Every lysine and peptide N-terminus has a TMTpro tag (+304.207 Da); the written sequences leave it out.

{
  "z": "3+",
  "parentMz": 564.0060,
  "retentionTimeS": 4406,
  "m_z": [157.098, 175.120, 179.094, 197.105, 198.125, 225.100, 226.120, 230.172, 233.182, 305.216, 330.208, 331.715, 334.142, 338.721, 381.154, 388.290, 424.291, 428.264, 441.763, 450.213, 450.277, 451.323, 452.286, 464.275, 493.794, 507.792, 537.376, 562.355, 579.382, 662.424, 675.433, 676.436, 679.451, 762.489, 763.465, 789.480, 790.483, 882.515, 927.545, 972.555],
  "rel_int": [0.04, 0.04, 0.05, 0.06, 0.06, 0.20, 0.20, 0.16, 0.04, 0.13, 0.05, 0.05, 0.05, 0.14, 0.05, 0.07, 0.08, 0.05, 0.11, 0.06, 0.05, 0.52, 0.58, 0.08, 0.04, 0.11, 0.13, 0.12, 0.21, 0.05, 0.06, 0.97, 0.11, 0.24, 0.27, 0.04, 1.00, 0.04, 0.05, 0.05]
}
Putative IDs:
1. FLPQHSPQK 99%
Modifications: only the fixed ones
Formula: C66[13C]14H126N16[15N]4O19
Theoretical neutral mass: 1688.9859 Da
Species: Mus musculus
Peak annotations: 197.105 (internal HS-CO), 198.125 (internal PQ-CO), 225.100 (internal HS), 226.120 (internal PQ), 305.216 (intact tag), 330.208 (y3-NH3++), 338.721 (y3++), 424.291 (a1), 441.763 (y5-H2O++), 450.213 (internal PQHS), 451.323 (y1), 452.286 (b1), 464.275 (b5++), 507.792 (b6++), 537.376 (a2), 562.355 (y2-NH3), 579.382 (y2), 662.424 (b3), 676.436 (y3), 762.489 (a4), 763.465 (y4), 790.483 (b4), 882.515 (y5-H2O), 927.545 (b5)

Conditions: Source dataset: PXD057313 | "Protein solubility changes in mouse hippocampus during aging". The origin of the sample is Mus musculus. Conditions of this sample: run type: fraction series; material: hippocampus; fraction: 20. The protease used was trypsin. Mass spectrometer Orbitrap Exploris 480, fragmentation HCD.